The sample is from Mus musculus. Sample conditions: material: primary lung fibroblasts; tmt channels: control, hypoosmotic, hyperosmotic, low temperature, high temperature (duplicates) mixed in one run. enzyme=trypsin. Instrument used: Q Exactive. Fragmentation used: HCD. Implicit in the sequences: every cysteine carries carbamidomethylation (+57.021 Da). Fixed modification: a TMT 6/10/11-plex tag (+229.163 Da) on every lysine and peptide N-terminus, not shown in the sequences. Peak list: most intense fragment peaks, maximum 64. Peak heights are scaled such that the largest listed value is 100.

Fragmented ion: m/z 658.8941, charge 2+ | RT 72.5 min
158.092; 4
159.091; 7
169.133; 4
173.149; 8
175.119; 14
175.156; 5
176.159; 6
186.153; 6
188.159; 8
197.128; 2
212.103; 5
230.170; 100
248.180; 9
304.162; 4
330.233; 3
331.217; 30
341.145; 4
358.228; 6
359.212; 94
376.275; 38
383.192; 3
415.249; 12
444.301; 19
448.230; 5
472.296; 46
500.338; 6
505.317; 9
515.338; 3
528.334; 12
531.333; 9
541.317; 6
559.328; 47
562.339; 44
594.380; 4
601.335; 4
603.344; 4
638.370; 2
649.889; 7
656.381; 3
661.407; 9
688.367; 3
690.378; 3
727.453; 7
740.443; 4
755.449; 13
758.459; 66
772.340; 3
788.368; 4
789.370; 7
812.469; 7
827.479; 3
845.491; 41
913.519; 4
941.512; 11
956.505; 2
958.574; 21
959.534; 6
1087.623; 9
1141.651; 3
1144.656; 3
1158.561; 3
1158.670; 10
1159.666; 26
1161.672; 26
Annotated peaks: intact tag (230.170) | b1+ (359.212) | y5+ (758.459) | b3+ (559.328) | b2+ (472.296) | y3+ (562.339) | y6+ (845.491) | y1+ (376.275) | a1+ (331.217) | y7+ (958.574) | a2+ (444.301) | b5+ (755.449) | b7+ (941.512) | a3+ (531.333) | y4+ (661.407) | y2+ (505.317) | a5+ (727.453) | b6+ (812.469) | p-H2O++ (649.889) | b3-H2O+ (541.317) | a7+ (913.519) | PV-CO internal (169.133) | y5-H2O+ (740.443) | b4+ (656.381) | y6-H2O+ (827.479) | PVGE internal (383.192) | b4-H2O+ (638.370) | PV internal (197.128)
Match: EISPVGEK (prob. 99%)
Elemental formula: C53[13C]8H103N11[15N]2O18; Calculated mass: 1315.7753 Da; Mass error: -1.3 ppm; Explained intensity: 73%; Bond coverage: 7 of 7; Source protein: Leucine-rich repeat flightless-interacting protein 1 (Lrrfip1, Q3UZ39); Position in protein: 656-663; Species: Mus musculus; Measured neutral mass: 1315.774 Da; Order not shown by the fragments: none